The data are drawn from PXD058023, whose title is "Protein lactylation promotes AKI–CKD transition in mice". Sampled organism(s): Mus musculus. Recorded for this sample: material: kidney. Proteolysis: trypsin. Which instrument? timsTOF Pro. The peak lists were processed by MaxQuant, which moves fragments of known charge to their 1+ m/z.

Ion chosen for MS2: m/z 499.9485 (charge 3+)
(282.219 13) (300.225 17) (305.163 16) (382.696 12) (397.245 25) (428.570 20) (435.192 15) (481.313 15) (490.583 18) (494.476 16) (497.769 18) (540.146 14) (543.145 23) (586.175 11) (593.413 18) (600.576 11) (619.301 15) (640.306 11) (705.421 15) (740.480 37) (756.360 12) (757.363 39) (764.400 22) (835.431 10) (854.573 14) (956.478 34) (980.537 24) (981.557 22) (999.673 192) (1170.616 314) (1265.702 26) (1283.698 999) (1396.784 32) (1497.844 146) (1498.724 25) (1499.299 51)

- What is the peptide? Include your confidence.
  * TILK(hib)SIHLSDER (90%)

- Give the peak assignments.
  {"a3": 300.225, "y10³⁺": 428.570, "y5": 619.301, "y6": 756.360, "y8": 956.478, "y9": 1170.616, "y10-H2O": 1265.702, "y10": 1283.698, "y11": 1396.784}